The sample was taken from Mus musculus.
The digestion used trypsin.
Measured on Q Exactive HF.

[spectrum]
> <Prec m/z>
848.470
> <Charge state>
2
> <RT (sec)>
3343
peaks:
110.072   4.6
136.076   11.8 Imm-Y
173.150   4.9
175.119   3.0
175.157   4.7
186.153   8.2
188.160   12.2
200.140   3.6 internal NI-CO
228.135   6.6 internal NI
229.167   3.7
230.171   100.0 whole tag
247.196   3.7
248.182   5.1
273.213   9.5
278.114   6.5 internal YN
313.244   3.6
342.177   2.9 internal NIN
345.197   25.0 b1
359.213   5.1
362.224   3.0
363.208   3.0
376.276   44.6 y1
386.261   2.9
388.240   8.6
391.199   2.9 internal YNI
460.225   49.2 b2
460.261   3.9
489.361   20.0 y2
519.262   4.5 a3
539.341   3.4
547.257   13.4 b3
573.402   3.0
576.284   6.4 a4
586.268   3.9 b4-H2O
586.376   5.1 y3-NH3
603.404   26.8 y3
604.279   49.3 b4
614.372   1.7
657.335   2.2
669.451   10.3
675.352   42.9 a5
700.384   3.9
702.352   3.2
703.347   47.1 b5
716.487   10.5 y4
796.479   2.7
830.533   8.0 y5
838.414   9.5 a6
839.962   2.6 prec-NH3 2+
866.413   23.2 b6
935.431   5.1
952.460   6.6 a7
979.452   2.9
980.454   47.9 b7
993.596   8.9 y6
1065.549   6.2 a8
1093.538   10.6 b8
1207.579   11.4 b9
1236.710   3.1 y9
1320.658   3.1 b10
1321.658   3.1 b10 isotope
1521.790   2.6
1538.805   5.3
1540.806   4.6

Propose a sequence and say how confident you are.
[+229.1629]-DDSGVYNINLK[+229.1629] (99%)

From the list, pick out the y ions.
y1, y2, y3, y4, y5, y6 and y9.

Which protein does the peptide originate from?
Myosin-binding protein C, slow-type (Mybpc1, A0A571BEN1), residues 579 to 589.